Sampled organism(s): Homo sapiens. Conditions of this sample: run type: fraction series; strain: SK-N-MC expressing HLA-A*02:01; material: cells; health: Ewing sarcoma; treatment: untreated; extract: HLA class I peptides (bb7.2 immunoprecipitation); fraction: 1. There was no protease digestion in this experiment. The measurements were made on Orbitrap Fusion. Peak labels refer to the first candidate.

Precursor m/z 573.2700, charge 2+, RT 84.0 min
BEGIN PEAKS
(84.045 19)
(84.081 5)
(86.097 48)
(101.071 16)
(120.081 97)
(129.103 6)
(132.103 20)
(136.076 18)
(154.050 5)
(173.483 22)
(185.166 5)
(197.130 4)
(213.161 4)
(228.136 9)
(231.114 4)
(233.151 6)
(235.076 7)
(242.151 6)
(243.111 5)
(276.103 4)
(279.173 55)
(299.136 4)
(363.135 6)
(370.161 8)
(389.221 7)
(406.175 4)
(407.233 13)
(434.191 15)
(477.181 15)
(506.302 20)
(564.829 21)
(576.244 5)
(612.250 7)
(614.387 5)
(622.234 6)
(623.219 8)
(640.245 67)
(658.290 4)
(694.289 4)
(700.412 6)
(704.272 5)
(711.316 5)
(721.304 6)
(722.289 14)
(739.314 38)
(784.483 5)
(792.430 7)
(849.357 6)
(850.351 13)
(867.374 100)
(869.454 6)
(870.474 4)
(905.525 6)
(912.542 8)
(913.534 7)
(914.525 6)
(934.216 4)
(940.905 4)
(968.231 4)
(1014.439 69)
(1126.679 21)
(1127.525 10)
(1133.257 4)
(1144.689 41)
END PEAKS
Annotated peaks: 867.37 (b7), 120.08 (imm(F)), 1014.44 (b8), 640.25 (b5), 279.17 (y2), 86.10 (imm(L/I)), 739.31 (b6), 132.10 (y1), 506.30 (y4), 84.05 (imm(Q-17)), 136.08 (imm(Y)), 101.07 (imm(Q)), 477.18 (b4), 722.29 (b6-17), 850.35 (b7-17), 407.23 (y3), 228.14 (internal VQ), 623.22 (b5-17), 235.08 (b2), 389.22 (y3-18), 612.25 (a5), 622.23 (b5-18), 849.36 (b7-18), 363.14 (b3), 721.30 (b6-18), 243.11 (internal QN), 711.32 (a6), 576.24 (b5-64), 406.18 (internal QNY), 276.10 (internal M[Oxidation]Q), 299.14 (b3-64)
Peptide call: SM[Oxidation]QNYVQFL (prob. 0.99)
PTMs: oxidation on M2
Formula: C51H76N12O16S
Theoretical neutral mass: 1144.5223 Da
Precursor error: +2.7 ppm
Matched intensity: 72%
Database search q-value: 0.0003
Protein match: Outer dense fiber protein 2 (ODF2, Q5BJF6)
Residues: 792-800
Taxon: Homo sapiens
Precursor neutral mass: 1144.525 Da
Residues whose order the peaks leave open: S1-M2